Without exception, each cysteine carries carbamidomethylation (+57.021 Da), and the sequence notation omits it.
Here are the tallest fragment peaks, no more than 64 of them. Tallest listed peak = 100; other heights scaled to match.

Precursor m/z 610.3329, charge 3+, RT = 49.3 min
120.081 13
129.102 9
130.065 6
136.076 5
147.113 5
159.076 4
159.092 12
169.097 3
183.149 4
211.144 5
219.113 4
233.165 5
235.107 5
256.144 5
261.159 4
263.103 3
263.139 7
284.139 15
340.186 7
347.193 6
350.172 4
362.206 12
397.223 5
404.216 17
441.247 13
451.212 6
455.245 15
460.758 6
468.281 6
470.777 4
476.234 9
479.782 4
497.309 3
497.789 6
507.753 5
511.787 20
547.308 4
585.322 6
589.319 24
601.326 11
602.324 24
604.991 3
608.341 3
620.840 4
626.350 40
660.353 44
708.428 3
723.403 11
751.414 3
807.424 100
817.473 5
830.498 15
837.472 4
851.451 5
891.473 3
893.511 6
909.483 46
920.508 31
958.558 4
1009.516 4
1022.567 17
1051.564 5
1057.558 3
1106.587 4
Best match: SAKPLEPWLFAIEAEK (prob. 0.99)
Modifications: none
Formula: C87H133N19O24
Theoretical neutral mass: 1827.9771 Da
Backbone bonds with an ion: 11 of 15
Order taken from the database: S1-A2, K3-L5, A14-E15
Assigned peaks: {"807.424": "y7", "909.483": "b8", "660.353": "y6", "626.350": "b6", "920.508": "y8", "602.324": "y10++", "589.319": "y5", "511.787": "b9++", "404.216": "y7++", "1022.567": "b9", "284.139": "int. PW", "455.245": "b8++", "120.081": "F immonium", "362.206": "b7++", "159.092": "W immonium", "723.403": "b7", "129.102": "y1-H2O", "476.234": "y4", "340.186": "int. PLE", "585.322": "b10++", "460.758": "y8++", "347.193": "y3", "468.281": "int. KPLE", "233.165": "int. LF-CO", "147.113": "y1", "256.144": "int. PW-CO", "397.223": "int. PWL", "211.144": "int. PL", "219.113": "int. FA", "1106.587": "y9", "261.159": "int. LF", "620.840": "b11++", "183.149": "int. PL-CO", "159.076": "b2", "497.309": "b5", "608.341": "b6-H2O", "891.473": "b8-H2O"}

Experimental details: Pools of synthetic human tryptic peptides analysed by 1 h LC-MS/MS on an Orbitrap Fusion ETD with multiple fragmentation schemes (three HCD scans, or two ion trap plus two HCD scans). Fragmentation = HCD. Origin: chemical peptide synthesis.